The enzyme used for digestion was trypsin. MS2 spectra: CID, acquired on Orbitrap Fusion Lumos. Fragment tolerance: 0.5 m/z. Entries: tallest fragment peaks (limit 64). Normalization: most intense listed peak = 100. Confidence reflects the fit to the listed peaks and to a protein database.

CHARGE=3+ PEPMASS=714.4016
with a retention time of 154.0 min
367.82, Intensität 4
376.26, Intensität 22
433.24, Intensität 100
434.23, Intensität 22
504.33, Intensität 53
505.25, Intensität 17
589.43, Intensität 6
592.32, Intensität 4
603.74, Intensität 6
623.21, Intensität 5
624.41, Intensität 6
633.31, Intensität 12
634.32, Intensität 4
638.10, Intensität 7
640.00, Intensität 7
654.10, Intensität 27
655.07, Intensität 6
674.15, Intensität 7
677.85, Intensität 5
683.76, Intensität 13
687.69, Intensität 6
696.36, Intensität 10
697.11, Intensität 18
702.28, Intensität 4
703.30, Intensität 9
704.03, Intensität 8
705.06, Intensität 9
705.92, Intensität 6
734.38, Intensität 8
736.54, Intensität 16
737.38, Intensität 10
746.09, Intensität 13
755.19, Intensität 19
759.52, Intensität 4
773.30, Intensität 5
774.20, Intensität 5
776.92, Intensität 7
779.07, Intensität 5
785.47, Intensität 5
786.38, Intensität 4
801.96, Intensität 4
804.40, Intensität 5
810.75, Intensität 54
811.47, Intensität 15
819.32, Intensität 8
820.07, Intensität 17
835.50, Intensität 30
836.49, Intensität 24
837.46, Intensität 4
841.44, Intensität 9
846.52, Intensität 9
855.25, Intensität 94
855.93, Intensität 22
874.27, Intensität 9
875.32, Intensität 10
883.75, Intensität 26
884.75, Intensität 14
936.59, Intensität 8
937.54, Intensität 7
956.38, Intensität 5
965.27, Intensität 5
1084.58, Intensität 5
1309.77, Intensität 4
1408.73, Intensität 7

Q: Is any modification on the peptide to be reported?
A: Yes, it bears a TMT 6/10/11-plex tag on K19.

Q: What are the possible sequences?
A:
1. VLPLEALVTDAGEVTEAGK[TMT6plex] | 99%

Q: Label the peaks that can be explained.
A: 376.26 -> y1 +K[TMT6plex], 433.24 -> y2 +G, 504.33 -> y3 +A, 633.31 -> y4 +E, 734.38 -> y5 +T, 367.82 -> y5++, 654.10 -> y11++, 703.30 -> y12++ +V, 965.27 -> y17++, 623.21 -> b6, 736.54 -> b7 +L, 835.50 -> b8 +V, 936.59 -> b9 +T, 755.19 -> b15++, 819.32 -> b16++ +E, 855.25 -> b17++ +A, 883.75 -> b18++ +G, 746.09 -> b15-H2O++, 810.75 -> b16-H2O++, 434.23 -> y2 iso1, 505.25 -> y3 iso1, 634.32 -> y4 iso1, 737.38 -> b7 iso1